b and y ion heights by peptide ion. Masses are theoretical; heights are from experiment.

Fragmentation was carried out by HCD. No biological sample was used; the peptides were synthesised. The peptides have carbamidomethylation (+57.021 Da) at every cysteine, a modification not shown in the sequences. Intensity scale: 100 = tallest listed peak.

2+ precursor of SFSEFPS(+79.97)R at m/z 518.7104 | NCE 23
BEGIN PEAKS
175.1190	3 "y1"
235.1077	65 "b2"
322.1397	14 "b3"
401.6602	10 "y6++"
439.1701	15 "y3"
451.1823	8 "b4"
475.1944	3 "y7++"
586.2385	23 "y4"
598.2507	7 "b5"
715.2811	7 "y5"
802.3131	100 "y6"
END PEAKS

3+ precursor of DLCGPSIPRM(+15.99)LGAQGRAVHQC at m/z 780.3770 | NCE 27
BEGIN PEAKS
179.0485	14 "y1"
229.1183	21 "b2"
307.1071	21 "y2"
389.1489	21 "b3"
444.1660	14 "y3"
798.8959	50 "y14++"
947.4803	43 "y17++"
948.4825	29 "b18++"
975.9911	100 "y18++"
1017.0120	57 "b19++"
1056.0065	36 "y19++"
END PEAKS

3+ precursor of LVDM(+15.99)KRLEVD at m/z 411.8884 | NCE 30
BEGIN PEAKS
134.0448	100 "y1"
213.1598	28 "b2"
233.1132	17 "y2"
328.1867	13 "b3"
380.2216	8 "y6++"
453.7393	36 "y7++"
501.2761	32 "b8++"
511.2528	67 "y8++"
560.7870	80 "y9++"
631.3409	8 "y5"
759.4359	20 "y6"
END PEAKS

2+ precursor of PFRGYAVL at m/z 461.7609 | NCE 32
BEGIN PEAKS
132.1019	25 "y1"
231.1703	6 "y2"
311.1608	6 "b5++"
346.6794	15 "b6++"
401.2296	4 "b3"
458.2510	2 "b4"
621.3143	13 "b5"
678.3933	3 "y6"
692.3515	100 "b6"
791.4199	24 "b7"
825.4617	5 "y7"
END PEAKS

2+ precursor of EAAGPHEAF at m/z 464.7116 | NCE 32
BEGIN PEAKS
166.0863	100 "y1"
201.0870	24 "b2"
237.1234	9 "y2"
272.1241	2 "b3"
282.1323	2 "b6++"
300.6425	4 "y5++"
329.1456	11 "b4"
364.6718	10 "y7++"
503.2249	23 "y4"
563.2573	44 "b6"
600.2776	35 "y5"
657.2991	47 "y6"
692.2998	5 "b7"
728.3362	42 "y7"
763.3369	4 "b8"
799.3734	7 "y8"
END PEAKS

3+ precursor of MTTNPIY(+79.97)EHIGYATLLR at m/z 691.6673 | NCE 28
BEGIN PEAKS
175.1190	3 "y1"
233.0954	12 "b2"
288.2030	2 "y2"
401.2871	2 "y3"
448.1860	3 "b4"
502.3347	2 "y4"
573.3719	4 "y5"
708.3396	15 "y11++"
736.4352	2 "y6"
764.8816	8 "y12++"
793.4567	27 "y7"
813.4080	100 "y13++"
870.4294	13 "y14++"
906.5407	7 "y8"
920.9533	12 "y15++"
971.4771	7 "y16++"
1043.5996	7 "y9"
1172.6422	4 "y10"
1415.6719	4 "y11"
END PEAKS

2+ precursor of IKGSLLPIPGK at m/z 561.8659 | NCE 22
BEGIN PEAKS
147.1128	4 "y1"
204.1343	3 "y2"
242.1863	43 "b2"
299.2078	2 "b3"
301.1870	77 "y3"
386.2398	4 "b4"
499.3239	8 "b5"
505.3239	42 "y10++"
511.3239	27 "y5"
612.4079	24 "b6"
624.4079	11 "y6"
709.4607	3 "b7"
737.4920	6 "y7"
822.5447	54 "b8"
824.5240	6 "y8"
881.5455	100 "y9"
976.6190	2 "b10"
END PEAKS

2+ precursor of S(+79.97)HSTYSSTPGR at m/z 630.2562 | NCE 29
BEGIN PEAKS
175.1190	6 "y1"
305.0645	46 "b2"
329.1932	33 "y3"
392.0966	11 "b3"
430.2408	11 "y4"
493.1443	6 "b4"
517.2729	14 "y5"
546.7571	6 "y10++"
604.3049	58 "y6"
656.2076	6 "b5"
767.3682	48 "y7"
868.4159	70 "y8"
931.3193	6 "b8"
955.4479	100 "y9"
END PEAKS

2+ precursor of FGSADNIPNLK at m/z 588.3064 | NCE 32
BEGIN PEAKS
147.1128	5 "y1"
205.0972	25 "b2"
260.1969	6 "y2"
292.1292	11 "b3"
374.2398	5 "y3"
471.2926	100 "y4"
478.1932	3 "b5"
584.3766	9 "y5"
592.2361	1 "b6"
698.4196	11 "y6"
705.3203	3 "b7"
813.4465	19 "y7"
884.4836	10 "y8"
971.5156	11 "y9"
1028.5371	14 "y10"
END PEAKS

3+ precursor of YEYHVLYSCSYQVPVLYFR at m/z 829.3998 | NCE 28
BEGIN PEAKS
175.1190	2 "y1"
293.1132	1 "b2"
322.1874	3 "y2"
397.7316	19 "y6++"
447.2658	2 "y7++"
485.2507	5 "y3"
528.2453	1 "b8++"
593.2354	2 "b4"
598.3348	11 "y4"
651.7766	2 "b10++"
692.3038	7 "b5"
697.4032	4 "y5"
733.3083	1 "b11++"
794.4559	100 "y6"
797.3376	4 "b12++"
805.3879	10 "b6"
846.8718	3 "b13++"
893.5244	15 "y7"
968.4512	9 "b7"
1021.5829	10 "y8"
1055.4833	4 "b8"
1184.6462	2 "y9"
1215.5139	2 "b9"
1271.6783	2 "y10"
1302.5459	5 "b10"
1465.6093	2 "b11"
1593.6678	2 "b12"
END PEAKS

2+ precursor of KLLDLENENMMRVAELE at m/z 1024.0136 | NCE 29
BEGIN PEAKS
148.0604	9 "y1"
242.1863	17 "b2"
261.1445	17 "y2"
355.2704	30 "b3"
470.2973	57 "b4"
583.3813	26 "b5"
712.4240	26 "b6"
716.3937	22 "y6"
744.3709	22 "b12++"
793.9051	26 "b13++"
826.4669	9 "b7"
829.4236	39 "b14++"
847.4342	22 "y7"
893.9449	100 "b15++"
950.4870	74 "b16++"
955.5095	13 "b8"
978.4747	17 "y8"
1069.5524	4 "b9"
1092.5176	30 "y9"
1200.5929	4 "b10"
1221.5602	17 "y10"
1335.6031	35 "y11"
1464.6458	13 "y12"
END PEAKS

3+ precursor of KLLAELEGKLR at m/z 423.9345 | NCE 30
BEGIN PEAKS
175.1190	29 "y1"
208.6526	4 "y3++"
237.1634	31 "y4++"
242.1863	6 "b2"
288.2030	25 "y2"
301.6847	7 "y5++"
355.2704	6 "b3"
358.2267	23 "y6++"
416.2980	11 "y3"
422.7480	17 "y7++"
426.3075	9 "b4"
458.2665	52 "y8++"
473.3195	100 "y4"
514.8086	64 "y9++"
555.3501	30 "b5"
571.3506	31 "y10++"
602.3621	80 "y5"
668.4341	17 "b6"
715.4461	34 "y6"
797.4767	2 "b7"
844.4887	23 "y7"
854.4982	2 "b8"
915.5258	43 "y8"
1028.6099	3 "y9"
END PEAKS